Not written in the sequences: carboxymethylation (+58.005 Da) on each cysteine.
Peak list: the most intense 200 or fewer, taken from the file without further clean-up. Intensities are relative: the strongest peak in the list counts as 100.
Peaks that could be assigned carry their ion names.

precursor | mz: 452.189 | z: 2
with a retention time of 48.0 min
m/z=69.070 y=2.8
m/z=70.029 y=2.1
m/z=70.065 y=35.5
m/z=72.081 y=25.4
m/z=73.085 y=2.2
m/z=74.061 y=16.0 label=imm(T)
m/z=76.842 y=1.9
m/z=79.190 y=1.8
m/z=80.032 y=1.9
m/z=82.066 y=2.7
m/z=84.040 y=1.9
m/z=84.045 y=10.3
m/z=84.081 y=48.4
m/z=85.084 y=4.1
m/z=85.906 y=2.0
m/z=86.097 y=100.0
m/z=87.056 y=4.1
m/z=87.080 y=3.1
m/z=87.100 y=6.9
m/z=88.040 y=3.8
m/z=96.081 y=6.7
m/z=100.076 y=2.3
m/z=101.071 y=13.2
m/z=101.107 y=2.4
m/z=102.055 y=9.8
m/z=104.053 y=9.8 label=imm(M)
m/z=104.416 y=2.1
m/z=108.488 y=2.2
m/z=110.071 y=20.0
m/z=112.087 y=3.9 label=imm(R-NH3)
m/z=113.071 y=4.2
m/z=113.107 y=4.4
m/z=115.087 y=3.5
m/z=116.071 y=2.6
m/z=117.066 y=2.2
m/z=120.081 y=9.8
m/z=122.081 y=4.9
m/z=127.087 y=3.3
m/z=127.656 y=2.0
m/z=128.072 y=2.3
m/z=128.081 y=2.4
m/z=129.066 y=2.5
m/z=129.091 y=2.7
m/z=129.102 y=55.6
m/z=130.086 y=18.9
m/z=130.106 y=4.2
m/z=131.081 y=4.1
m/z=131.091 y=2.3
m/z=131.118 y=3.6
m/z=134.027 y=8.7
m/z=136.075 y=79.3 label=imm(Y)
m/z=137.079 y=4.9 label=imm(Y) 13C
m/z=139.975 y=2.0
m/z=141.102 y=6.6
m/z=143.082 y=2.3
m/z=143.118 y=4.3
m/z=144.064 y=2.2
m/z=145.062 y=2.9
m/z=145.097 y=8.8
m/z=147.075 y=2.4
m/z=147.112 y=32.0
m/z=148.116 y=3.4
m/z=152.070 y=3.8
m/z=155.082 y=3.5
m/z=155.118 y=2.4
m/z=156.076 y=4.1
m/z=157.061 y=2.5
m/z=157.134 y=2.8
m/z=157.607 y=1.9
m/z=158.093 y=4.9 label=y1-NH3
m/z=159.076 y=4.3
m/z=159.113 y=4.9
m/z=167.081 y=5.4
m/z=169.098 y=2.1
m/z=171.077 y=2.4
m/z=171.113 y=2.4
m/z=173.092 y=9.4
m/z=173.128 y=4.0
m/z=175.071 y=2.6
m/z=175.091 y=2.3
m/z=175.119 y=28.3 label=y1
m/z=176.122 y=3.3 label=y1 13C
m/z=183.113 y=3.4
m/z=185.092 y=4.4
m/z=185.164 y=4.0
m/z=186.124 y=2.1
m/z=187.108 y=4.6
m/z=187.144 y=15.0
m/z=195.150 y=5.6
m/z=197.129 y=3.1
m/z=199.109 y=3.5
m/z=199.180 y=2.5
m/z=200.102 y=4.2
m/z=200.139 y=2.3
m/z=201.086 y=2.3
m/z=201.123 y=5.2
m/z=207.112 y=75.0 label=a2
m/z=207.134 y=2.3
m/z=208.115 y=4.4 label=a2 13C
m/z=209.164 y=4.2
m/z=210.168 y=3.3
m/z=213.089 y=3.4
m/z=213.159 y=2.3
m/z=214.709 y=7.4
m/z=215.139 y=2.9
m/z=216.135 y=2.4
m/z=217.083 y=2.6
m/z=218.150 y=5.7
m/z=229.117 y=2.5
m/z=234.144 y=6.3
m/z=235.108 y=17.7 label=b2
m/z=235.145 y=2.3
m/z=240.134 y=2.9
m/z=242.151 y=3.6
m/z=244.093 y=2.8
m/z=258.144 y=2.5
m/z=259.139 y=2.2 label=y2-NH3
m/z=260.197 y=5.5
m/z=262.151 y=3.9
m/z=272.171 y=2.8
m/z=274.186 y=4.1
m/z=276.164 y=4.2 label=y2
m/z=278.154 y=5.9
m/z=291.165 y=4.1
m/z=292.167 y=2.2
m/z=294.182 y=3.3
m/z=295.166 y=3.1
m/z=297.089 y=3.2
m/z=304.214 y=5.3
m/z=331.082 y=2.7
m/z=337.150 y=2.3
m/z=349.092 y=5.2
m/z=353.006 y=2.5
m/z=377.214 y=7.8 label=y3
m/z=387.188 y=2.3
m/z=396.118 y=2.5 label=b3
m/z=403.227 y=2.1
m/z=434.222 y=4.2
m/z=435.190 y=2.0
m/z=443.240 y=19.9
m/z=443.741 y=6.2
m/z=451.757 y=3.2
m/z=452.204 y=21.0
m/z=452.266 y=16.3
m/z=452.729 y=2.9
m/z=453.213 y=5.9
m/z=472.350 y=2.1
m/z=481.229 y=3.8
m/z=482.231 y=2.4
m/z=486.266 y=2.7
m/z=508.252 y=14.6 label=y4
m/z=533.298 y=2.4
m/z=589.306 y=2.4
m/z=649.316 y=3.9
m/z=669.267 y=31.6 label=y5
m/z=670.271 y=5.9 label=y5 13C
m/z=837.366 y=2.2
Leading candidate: AYCMTTR
Match confidence: 0.45
Observed mass: 902.363 Da

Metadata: The study's record names Callithrix jacchus and Mus musculus. The sample: health: normal; time: adult; extract: postsynaptic density fraction. Protein cleavage by trypsin. The measurements used Q Exactive HF-X as the mass spectrometer and HCD for fragmentation.